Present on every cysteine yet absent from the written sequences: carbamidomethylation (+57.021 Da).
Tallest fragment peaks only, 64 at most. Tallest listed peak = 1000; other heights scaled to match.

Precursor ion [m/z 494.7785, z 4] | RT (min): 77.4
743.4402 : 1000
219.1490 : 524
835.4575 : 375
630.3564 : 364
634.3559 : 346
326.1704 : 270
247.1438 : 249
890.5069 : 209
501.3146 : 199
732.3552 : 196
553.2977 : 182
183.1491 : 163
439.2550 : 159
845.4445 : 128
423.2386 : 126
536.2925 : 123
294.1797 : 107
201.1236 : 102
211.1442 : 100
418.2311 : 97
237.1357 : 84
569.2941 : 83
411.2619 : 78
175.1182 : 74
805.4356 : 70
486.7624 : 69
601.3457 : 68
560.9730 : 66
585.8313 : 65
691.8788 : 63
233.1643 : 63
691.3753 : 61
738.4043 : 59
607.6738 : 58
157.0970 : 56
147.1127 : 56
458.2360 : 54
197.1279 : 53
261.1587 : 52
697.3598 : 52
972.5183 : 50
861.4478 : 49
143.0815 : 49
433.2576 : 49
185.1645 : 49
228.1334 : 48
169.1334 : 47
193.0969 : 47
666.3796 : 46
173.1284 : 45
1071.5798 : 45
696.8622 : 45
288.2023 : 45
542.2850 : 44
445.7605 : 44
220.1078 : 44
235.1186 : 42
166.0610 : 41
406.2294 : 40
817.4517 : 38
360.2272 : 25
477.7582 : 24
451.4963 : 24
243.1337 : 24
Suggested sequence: (carb)-LPLDINPVVHPHGHIFK [99%]
Modifications: carbamylation on the N-terminus
Molecular formula: C93H142N26O22
Bond coverage: 12 of 16
Protein's organism: Homo sapiens
Observed mass: 1975.085 Da
Residues whose order the peaks leave open: P2-L3, D4-I5, G13-I15
Peak identities:
835.4575: y7
634.3559: y11(2+)
326.1704: int PLD
553.2977: int PLDIN
439.2550: int PLDI
423.2386: y11(3+)
536.2925: y9(2+)
294.1797: y2
201.1236: y5(3+)
418.2311: y7(2+)
805.4356: y14(2+)
486.7624: y8(2+)
601.3457: y5
585.8313: y10(2+)
691.8788: y12(2+) iso1
691.3753: y12(2+)
738.4043: y6
157.0970: b1
147.1127: y1
972.5183: y8
433.2576: int PVVH
1071.5798: y9
542.2850: int PHGHI

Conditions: Sample source (organism): Homo sapiens. The sample: strain: NB4; material: cells; medium: RPMI-1640; method: label-free nanoLC-MS/MS, Q Exactive, Top10 HCD. Protease used: trypsin. Fragmentation method: HCD.